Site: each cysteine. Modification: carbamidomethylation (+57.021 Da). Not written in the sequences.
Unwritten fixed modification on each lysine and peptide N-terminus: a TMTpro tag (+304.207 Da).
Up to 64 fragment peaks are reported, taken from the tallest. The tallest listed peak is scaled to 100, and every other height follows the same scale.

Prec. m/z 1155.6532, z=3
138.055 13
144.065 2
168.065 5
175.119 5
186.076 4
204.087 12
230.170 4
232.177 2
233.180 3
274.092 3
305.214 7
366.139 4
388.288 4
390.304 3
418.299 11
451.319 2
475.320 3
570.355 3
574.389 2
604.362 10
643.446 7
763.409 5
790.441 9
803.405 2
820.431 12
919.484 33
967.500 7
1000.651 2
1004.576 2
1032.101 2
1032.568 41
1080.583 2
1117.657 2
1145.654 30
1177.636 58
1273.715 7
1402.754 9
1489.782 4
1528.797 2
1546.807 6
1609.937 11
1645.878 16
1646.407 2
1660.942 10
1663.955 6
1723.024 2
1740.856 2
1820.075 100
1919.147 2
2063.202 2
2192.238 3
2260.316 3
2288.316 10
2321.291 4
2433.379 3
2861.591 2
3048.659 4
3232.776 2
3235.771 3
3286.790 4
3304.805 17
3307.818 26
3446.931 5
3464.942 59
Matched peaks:
mz,ion
175.12,y1+
763.41,y7+
820.43,y8+
967.50,y9+
1080.58,y10+
1177.64,y11+
1609.94,y12+
1723.02,y13+
1820.08,y14+
1919.15,y15+
2063.20,y17+
1032.10,y17++
2192.24,y18+
2433.38,y20+
2861.59,y23+
418.30,b1+
475.32,b2+
604.36,b3+
790.44,b4+
919.48,b5+
1032.57,b6+
1145.65,b7+
1273.72,b8+
1402.75,b9+
1489.78,b10+
1546.81,b11+
1645.88,b12+
2288.32,b15+
803.41,y8-NH3+
1528.80,b11-H2O+
390.30,a1+
1004.58,a6+
1117.66,a7+
2260.32,a15+
3464.94,p+
643.45,PLK internal
1000.65,PLKPLF internal
305.21,cleaved tag
Possible identities: {"IGEWELIQESGVPLKPLFGPGYTGIR": "99%"}
Mods: only the fixed ones; Molecular formula: C150[13C]14H256N34[15N]4O43; Calculated monoisotopic mass: 3463.9365 Da; Error: +0.4 ppm; Intensity explained: 77%; Protein match: Ubiquitin carboxyl-terminal hydrolase (Usp5, A6ILL7); Protein's organism: Rattus norvegicus

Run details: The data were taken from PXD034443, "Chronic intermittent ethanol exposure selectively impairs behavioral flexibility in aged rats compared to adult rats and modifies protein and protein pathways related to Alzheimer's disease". Sample: Rattus norvegicus. Recorded for this sample: material: hippocampus; time: aged (70 weeks old at start); tmt mix: ethanol gavage and water gavage rats; fraction: 15. Digestion of the proteins employed trypsin. Analysis was carried out on Q Exactive HF.